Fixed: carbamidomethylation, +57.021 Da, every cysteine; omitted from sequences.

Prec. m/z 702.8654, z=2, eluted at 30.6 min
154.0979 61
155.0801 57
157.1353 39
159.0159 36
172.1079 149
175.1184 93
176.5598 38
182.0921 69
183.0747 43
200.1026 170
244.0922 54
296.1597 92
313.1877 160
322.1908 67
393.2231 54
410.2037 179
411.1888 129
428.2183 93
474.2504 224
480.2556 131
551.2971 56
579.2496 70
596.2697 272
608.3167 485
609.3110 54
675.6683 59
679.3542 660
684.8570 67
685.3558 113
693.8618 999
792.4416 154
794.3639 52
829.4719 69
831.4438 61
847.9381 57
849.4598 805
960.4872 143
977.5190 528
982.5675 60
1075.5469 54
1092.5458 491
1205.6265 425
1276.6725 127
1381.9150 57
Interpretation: QALDQGLAGASAFR
Assignment confidence: 0.99
PTMs: none; Precursor mass error: +0.4 ppm; Explained intensity: 85%; Cleavages seen: 13 of 13; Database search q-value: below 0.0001; Protein match: Uncharacterized protein (FEAC_05030, A0A0D8FX19); Location: 28-41; Protein's organism: Ferrimicrobium acidiphilum
Ion assignments: 175.12 (y(1)); 322.19 (y(2)); 393.22 (y(3)); 480.26 (y(4)); 551.30 (y(5)); 608.32 (y(6)); 679.35 (y(7)); 792.44 (y(8)); 849.46 (y(9)); 977.52 (y(10)); 1092.55 (y(11)); 1205.63 (y(12)); 1276.67 (y(13)); 200.10 (b(2)); 313.19 (b(3)); 428.22 (b(4)); 831.44 (y(9)-H2O); 960.49 (y(10)-NH3); 182.09 (b(2)-H2O); 183.07 (b(2)-NH3); 296.16 (b(3)-NH3); 410.20 (b(4)-H2O); 411.19 (b(4)-NH3); 596.27 (b(6)-NH3); 172.11 (a(2)); 693.86 (precursor-H2O++); 244.09 (DQ internal)

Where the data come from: The sample under study is from Ferrimicrobium acidiphilum DSM 19497. The protein sample was treated with trypsin for digestion. Run on Orbitrap Fusion, fragmented with HCD.